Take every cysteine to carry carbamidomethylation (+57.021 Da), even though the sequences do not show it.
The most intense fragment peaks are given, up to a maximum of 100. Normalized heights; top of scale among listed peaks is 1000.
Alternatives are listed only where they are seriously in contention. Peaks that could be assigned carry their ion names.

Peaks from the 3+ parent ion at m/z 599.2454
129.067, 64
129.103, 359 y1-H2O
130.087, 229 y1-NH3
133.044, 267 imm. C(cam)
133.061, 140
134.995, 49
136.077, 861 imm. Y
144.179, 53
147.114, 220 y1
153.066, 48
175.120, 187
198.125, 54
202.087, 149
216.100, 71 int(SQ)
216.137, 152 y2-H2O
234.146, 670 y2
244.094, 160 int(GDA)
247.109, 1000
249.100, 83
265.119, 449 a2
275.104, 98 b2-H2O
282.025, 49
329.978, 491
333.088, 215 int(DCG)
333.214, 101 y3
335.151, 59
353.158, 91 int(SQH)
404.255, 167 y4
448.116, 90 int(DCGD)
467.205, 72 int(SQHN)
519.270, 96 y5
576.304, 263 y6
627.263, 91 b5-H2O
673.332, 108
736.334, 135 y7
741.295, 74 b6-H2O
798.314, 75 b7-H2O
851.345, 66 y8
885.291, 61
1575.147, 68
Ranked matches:
1. EYSQHNGEDCGDAVSK (99%)
Modified residues: only the fixed ones
Theoretical neutral mass: 1794.7115 Da
Mass error: +1.6 ppm
Backbone bonds with an ion: 8 of 15
Protein: Calmodulin-regulated spectrin-associated protein 1 (CAMSAP1, Q5T5Y3)
Protein positions: 938-953
Precursor neutral mass: 1794.714 Da

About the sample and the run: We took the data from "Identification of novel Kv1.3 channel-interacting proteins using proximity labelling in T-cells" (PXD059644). The sample was obtained from Homo sapiens. Sample details: strain: Jurkat clone E6-1; material: cells; medium: RPMI-1640 with 10% FBS. Digested with trypsin. Note that the instrument was Q Exactive. These are deconvoluted peaks, so an ion of higher charge, the precursor included, can appear at its 1+ m/z.